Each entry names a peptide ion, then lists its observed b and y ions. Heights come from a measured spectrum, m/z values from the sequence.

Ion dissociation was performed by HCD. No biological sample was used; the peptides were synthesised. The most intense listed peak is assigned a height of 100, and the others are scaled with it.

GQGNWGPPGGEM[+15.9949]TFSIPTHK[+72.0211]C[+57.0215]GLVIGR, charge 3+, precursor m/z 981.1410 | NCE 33
175.119	20	y1
186.087	32	b2
232.140	25	y2
243.109	11	b3
345.224	20	y3
357.152	12	b4
444.293	15	y4
543.231	20	b5
600.253	15	b6
614.398	19	y6
697.305	5	b7
1123.059	6	y20 2+
1200.096	100	y22 2+
1350.157	11	y24 2+

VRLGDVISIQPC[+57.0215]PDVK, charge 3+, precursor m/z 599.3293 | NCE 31
147.113	35	y1
246.181	23	y2
309.649	3	y5 2+
320.692	1	b6 2+
358.176	12	y6 2+
361.208	1	y3
377.235	1	b7 2+
420.751	4	b8 2+
422.205	4	y7 2+
458.261	37	y4
522.263	1	y9 2+
541.309	24	b5
618.292	8	y5
628.339	2	y11 2+
640.378	41	b6
715.344	100	y6
753.462	29	b7
840.494	26	b8
843.403	9	y7
953.578	15	b9
956.487	2	y8
1043.519	9	y9
1081.636	10	b10
1370.698	1	y12

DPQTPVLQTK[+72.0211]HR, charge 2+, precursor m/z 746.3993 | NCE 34
175.119	7	y1
213.087	7	b2
312.178	2	y2
341.146	10	b3
427.746	2	y6 2+
442.193	12	b4
512.294	2	y3
525.806	12	y8 2+
539.246	1	b5
576.330	5	y9 2+
613.342	7	y4
640.359	1	y10 2+
688.886	5	y11 2+
741.400	9	y5
751.398	1	b7
854.484	15	y6
953.553	6	y7
1050.605	100	y8
1151.653	19	y9
1279.712	5	y10

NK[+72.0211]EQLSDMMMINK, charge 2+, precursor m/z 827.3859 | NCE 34
147.113	16	y1
261.156	57	y2
315.166	100	b2
374.240	26	y3
444.209	36	b3
505.280	30	y4
572.267	13	b4
575.249	3	b9 2+
636.321	13	y5
685.352	5	b5
767.361	19	y6
882.388	14	y7
887.411	4	b7
969.420	41	y8
1018.451	5	b8
1082.504	22	y9
1210.563	15	y10
1339.605	30	y11

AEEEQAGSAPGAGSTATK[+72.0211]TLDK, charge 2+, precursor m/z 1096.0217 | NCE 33
201.087	17	b2
262.140	4	y2
330.130	9	b3
375.224	6	y3
459.172	6	b4
476.271	10	y4
587.231	4	b5
658.268	6	b6
659.846	6	y13 2+
676.388	9	y5
777.435	8	y6
848.472	7	y7
949.520	7	y8
1093.573	15	y10
1164.611	4	y11
1221.632	9	y12
1318.685	100	y13
1389.722	14	y14
1476.754	7	y15
1533.776	17	y16
1604.813	4	y17

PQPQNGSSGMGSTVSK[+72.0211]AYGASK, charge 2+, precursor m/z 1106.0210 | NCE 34
226.119	100	b2
234.145	20	y2
362.203	40	y4
525.267	42	y5
596.304	35	y6
883.452	45	y8
993.465	33	y20 2+
1227.622	23	y12
1760.812	26	y18

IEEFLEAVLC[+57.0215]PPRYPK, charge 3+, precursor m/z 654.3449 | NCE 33
147.113	12	y1
243.134	59	b2
244.166	20	y2
372.177	13	b3
379.221	9	y6 2+
459.237	6	y7 2+
519.245	7	b4
565.313	7	y9 2+
600.832	8	y10 2+
660.383	9	y5
665.353	8	y11 2+
721.895	6	y12 2+
757.436	100	y6
795.429	7	y13 2+
859.950	7	y14 2+
917.466	57	y7
1030.550	74	y8
1129.619	22	y9
1200.656	25	y10
1329.698	15	y11
1442.782	5	y12

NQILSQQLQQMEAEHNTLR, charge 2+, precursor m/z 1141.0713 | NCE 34
175.119	21	y1
243.109	100	b2
288.203	5	y2
356.193	62	b3
389.251	8	y3
469.277	8	b4
503.294	12	y4
640.353	27	y5
769.395	9	y6
812.426	6	b7
840.432	21	y7
969.475	18	y8
1084.050	5	y18 2+
1100.515	26	y9
1228.574	26	y10
1356.632	29	y11
1469.717	27	y12
1597.775	20	y13
1725.834	6	y14
1812.866	25	y15
1925.950	9	y16